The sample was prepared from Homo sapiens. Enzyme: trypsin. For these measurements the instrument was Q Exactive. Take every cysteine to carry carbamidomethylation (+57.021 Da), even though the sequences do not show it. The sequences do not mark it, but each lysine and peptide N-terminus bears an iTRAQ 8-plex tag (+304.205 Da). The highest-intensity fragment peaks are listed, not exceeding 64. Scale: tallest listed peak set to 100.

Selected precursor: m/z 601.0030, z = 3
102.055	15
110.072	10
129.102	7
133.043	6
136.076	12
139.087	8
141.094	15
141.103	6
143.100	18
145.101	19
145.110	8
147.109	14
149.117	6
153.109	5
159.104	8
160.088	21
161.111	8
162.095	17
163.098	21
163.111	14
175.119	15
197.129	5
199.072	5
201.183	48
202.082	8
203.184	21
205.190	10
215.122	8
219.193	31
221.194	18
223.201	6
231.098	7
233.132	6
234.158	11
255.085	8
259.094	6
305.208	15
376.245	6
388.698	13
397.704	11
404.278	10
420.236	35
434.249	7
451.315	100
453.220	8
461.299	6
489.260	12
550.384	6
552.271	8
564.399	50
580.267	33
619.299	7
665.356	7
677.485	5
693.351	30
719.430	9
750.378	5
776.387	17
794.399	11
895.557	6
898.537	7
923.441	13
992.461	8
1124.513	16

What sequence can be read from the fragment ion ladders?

Charge 3+ and m/z 601.0030 put the neutral mass of the precursor at 1799.987 Da.

y ladder as read from the C-terminus, with water plus a proton (19.018) as the base:
y1 451.315: +432.297 = K(+304.21)
y2 564.399: +113.084 = L/I
y3 677.485: +113.086 = L/I
Taking the last y ion from MH+ leaves 1123.51 = an open gap

b ions, from the N-terminus, starting at a proton (1.007):
b1 420.236: +419.229 = D with the terminal +304.21
b2 580.267: +160.031 = C(+57.02)
b3 693.351: +113.084 = L/I
b4 794.399: +101.048 = T
b5 923.441: +129.042 = E
b7 1124.513: +201.072 = a gap that could be N + S
How far from the last b ion to MH+ minus water? 658.47 = an open gap

So far the sequence reads DCLTE(201.072 Da)LLK, with masses in place of the unread parts. L is written for L/I.

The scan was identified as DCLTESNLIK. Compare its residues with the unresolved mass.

201.072 = SN (calculated 201.075)
Total: 1799.991 Da calculated, 1799.987 Da from the precursor.

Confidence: almost certain, 99%
Peaks accounted for: {"102.055": "immonium E", "133.043": "immonium C(cam)", "305.208": "cleaved tag", "420.236": "b1+", "451.315": "y1+", "552.271": "a2+", "564.399": "y2+", "580.267": "b2+", "665.356": "a3+", "677.485": "y3+", "693.351": "b3+", "776.387": "b4-H2O+", "794.399": "b4+", "923.441": "b5+", "992.461": "b6-H2O+", "1124.513": "b7+"}